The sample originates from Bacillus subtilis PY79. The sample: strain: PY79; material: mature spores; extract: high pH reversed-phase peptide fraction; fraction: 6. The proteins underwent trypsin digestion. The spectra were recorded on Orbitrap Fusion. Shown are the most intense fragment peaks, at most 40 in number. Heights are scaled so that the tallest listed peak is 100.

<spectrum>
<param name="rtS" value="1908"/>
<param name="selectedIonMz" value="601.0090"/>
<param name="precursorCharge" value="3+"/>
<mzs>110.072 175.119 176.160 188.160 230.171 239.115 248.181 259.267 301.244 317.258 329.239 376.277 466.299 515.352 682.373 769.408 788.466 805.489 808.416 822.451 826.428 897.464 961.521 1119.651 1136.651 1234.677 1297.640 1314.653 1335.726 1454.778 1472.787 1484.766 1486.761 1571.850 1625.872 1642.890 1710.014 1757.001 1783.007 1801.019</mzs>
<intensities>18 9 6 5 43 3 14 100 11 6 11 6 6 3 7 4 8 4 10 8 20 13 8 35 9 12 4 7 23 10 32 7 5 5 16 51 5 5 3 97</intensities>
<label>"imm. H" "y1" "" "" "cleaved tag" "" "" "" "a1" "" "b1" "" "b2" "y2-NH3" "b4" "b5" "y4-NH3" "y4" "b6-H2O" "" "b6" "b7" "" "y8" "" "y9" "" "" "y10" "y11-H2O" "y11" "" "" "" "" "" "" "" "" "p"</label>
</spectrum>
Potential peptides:
  (+229.16)-VHTDSGAVC(+57.02)LK(+229.16)R | 99%
Modified residues: a TMT 6/10/11-plex tag on the N-terminus, carbamidomethylation on C9 and a TMT 6/10/11-plex tag on K11; Theoretical neutral mass: 1800.0082 Da; Error: -1.7 ppm; Backbone bonds with an ion: 9 of 11; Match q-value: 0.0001; Protein: Spore coat protein I (cotI, O34656); Residues: 62-73; Species: Bacillus subtilis; Residues the ladder does not order: C9-K11